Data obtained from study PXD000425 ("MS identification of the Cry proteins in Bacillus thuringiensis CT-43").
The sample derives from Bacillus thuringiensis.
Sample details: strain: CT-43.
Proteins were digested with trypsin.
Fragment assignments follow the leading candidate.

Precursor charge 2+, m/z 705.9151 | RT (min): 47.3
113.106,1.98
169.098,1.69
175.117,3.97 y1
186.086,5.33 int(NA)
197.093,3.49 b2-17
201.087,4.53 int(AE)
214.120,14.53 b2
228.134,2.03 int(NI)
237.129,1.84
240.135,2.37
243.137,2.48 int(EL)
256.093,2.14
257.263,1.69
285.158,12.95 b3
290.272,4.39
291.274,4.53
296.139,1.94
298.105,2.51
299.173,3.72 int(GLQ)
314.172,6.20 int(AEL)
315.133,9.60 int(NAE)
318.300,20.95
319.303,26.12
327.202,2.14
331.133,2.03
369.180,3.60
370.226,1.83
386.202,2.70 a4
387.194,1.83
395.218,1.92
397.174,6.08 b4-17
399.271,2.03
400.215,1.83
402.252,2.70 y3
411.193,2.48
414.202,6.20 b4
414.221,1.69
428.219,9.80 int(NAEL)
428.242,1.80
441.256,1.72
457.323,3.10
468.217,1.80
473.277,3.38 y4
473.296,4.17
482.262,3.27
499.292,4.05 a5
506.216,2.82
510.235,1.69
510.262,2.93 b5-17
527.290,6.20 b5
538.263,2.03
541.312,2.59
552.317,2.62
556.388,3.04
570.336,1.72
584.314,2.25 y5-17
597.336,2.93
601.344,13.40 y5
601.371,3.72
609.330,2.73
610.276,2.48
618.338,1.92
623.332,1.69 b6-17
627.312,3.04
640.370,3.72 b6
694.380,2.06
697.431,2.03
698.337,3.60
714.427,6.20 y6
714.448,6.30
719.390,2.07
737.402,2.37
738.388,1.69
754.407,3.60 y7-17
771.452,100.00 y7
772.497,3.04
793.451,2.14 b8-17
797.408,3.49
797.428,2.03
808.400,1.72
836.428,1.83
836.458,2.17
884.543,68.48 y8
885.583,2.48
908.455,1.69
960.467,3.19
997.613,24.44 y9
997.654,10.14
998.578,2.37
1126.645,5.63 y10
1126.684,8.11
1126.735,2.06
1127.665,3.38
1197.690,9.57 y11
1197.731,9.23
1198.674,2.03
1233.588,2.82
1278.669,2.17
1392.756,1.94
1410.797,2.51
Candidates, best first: {"VNAELIGLQANIR": "99%"}
Precursor error: +11.7 ppm | Order taken from the database: V1-N2, N11-I12